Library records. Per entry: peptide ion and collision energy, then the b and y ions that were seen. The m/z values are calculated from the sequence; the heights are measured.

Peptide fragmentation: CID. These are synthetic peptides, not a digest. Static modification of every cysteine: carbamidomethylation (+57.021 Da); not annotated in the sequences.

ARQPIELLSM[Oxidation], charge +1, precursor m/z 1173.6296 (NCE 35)
(356.204, 9) b3
(366.169, 3) y3
(453.257, 8) b4
(566.341, 18) b5
(608.296, 3) y5
(695.383, 100) b6
(808.468, 12) b7
(818.433, 3) y7
(921.552, 23) b8
(946.491, 9) y8
(1008.584, 95) b9
(1102.593, 4) y9

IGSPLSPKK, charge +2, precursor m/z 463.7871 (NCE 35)
(147.113, 5) y1
(171.113, 15) b2
(230.150, 2) y4++
(258.145, 23) b3
(275.208, 4) y2
(335.218, 29) y6++
(355.198, 3) b4
(372.261, 13) y3
(378.734, 76) y7++
(407.245, 23) y8++
(459.293, 2) y4
(555.314, 5) b6
(572.377, 10) y5
(652.366, 3) b7
(669.429, 100) y6
(756.461, 24) y7
(780.461, 12) b8
(813.483, 32) y8

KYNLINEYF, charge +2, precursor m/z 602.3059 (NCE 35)
(292.166, 3) b2
(329.150, 37) y2
(406.208, 6) b3
(438.235, 13) b7++
(458.192, 7) y3
(519.293, 49) b4
(572.235, 58) y4
(632.377, 100) b5
(685.319, 17) y5
(746.420, 18) b6
(798.403, 7) y6
(875.462, 73) b7
(912.446, 4) y7
(1038.526, 96) b8

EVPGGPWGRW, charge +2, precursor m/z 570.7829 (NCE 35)
(229.118, 2) b2
(418.220, 2) y3
(456.727, 100) y8++
(701.352, 2) y5
(912.448, 8) y8

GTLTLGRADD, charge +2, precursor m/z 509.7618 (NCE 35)
(249.072, 6) y2
(272.160, 2) b3
(320.109, 5) y3
(373.208, 14) b4
(374.185, 3) y7++
(385.730, 1) b8++
(430.727, 25) y8++
(443.243, 29) b9++
(476.210, 10) y4
(481.251, 39) y9++
(486.292, 33) b5
(533.231, 100) y5
(543.314, 4) b6
(646.315, 36) y6
(699.415, 11) b7
(747.363, 35) y7
(770.452, 11) b8
(860.447, 6) y8
(885.479, 7) b9